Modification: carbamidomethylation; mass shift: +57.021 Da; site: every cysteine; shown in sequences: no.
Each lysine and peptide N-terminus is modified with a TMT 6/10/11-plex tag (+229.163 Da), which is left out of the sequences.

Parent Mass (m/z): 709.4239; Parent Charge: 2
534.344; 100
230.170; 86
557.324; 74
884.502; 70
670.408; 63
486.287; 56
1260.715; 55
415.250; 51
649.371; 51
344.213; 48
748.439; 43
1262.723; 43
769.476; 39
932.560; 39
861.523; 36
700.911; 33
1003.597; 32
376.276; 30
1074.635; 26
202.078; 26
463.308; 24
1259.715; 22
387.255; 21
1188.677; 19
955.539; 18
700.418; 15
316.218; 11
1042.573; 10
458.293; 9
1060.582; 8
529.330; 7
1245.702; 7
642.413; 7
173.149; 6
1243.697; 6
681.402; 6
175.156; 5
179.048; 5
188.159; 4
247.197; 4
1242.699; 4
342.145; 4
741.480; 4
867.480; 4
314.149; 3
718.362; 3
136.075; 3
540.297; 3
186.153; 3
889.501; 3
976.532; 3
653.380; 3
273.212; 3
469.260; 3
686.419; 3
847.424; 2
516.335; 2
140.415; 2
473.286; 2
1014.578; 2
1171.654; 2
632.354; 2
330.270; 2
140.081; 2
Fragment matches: 376.276 (y1); 463.308 (y2); 534.344 (y3); 649.371 (y4); 748.439 (y5); 861.523 (y6); 932.560 (y7); 1003.597 (y8); 1074.635 (y9); 344.213 (b1); 415.250 (b2); 486.287 (b3); 557.324 (b4); 670.408 (b5); 769.476 (b6); 884.502 (b7); 955.539 (b8); 1042.573 (b9); 516.335 (y3-H2O); 469.260 (b3-NH3); 540.297 (b4-NH3); 653.380 (b5-NH3); 867.480 (b7-NH3); 316.218 (a1); 387.255 (a2); 458.293 (a3); 529.330 (a4); 642.413 (a5); 741.480 (a6); 1014.578 (a9); 700.418 (parent-H2O^2+); 700.911 (parent-NH3^2+); 230.170 (intact tag)
Candidate: NAAALVDASK
Match confidence: high
Modified residues: only the fixed ones
Chemical formula: C56[13C]8H110N14[15N]2O19
Precursor error: -0.7 ppm
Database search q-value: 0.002
Peptide ends: one end was not made by the enzyme

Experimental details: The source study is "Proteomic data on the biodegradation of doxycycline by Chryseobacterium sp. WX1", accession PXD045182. The sample analysed here came from Chryseobacterium sp. P567. The sample: strain: WX1; material: cells; time: 24 h; medium: doxycycline degradation medium. The proteins underwent trypsin digestion. Fragmentation by HCD; spectra measured on Orbitrap Exploris 480.